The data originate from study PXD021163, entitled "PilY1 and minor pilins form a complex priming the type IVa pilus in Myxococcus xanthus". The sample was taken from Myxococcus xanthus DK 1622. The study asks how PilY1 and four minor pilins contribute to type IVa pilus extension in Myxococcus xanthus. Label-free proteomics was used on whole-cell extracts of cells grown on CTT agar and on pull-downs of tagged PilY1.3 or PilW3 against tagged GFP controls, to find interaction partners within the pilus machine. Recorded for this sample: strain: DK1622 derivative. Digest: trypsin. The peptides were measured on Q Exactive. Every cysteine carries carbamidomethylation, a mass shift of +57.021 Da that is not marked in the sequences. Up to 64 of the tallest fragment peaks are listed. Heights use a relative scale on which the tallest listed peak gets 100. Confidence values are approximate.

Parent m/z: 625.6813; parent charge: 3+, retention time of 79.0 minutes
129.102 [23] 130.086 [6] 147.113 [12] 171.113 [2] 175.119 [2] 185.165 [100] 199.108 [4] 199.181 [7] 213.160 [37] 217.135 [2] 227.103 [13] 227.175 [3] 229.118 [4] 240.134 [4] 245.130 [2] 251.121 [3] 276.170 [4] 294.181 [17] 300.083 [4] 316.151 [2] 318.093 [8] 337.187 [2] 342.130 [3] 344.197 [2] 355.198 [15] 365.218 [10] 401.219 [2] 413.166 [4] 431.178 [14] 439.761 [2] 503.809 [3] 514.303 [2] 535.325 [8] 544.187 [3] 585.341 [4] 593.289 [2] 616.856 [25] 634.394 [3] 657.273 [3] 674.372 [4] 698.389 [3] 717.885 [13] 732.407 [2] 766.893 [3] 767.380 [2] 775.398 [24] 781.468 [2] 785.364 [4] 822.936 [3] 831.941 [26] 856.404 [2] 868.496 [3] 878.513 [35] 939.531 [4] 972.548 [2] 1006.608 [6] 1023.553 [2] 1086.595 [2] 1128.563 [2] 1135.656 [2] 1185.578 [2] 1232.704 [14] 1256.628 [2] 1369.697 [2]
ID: VILDSDPEKPFVGLAFK
Assignment confidence: 0.99
Next best: none found
Modified residues: none; Molecular formula: C89H139N19O25; Calculated mass: 1874.0190 Da; Mass error: +1.7 ppm; Share of listed intensity explained: 90%; Bonds covered: 14 of 16; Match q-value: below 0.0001; Source protein: Elongation factor G 1 (fusA1, Q1D9P5); Residues: 301-317; Observed mass: 1874.022 Da
Labelled peaks: y1-H2O = 129.10, y1-NH3 = 130.09, y1 = 147.11, internal GL = 171.11, a2 = 185.17, internal PE-CO = 199.11, internal IL-CO = 199.18, b2 = 213.16, internal PF-CO = 217.14, internal PE = 227.10, internal IL = 227.18, internal LD = 229.12, internal PF = 245.13, y2-H2O = 276.17, y2 = 294.18, internal DSD-H2O = 300.08, internal LDS = 316.15, internal DSD = 318.09, internal PEK-H2O = 337.19, internal DPE = 342.13, internal PFV = 344.20, internal PEK = 355.20, y3 = 365.22, internal PFVG = 401.22, internal LDSD = 431.18, y8²⁺ = 439.76, y9²⁺ = 503.81, internal PFVGL = 514.30, y5 = 535.33, internal PFVGLA = 585.34, y11²⁺ = 616.86, y6 = 634.39, y12²⁺ = 674.37, internal PEKPFV = 698.39, y13²⁺ = 717.89, y14-NH3²⁺ = 766.89, y14²⁺ = 775.40, y7 = 781.47, y15-H2O²⁺ = 822.94, y15²⁺ = 831.94, y8 = 878.51, y9 = 1006.61, y10 = 1135.66, y11 = 1232.70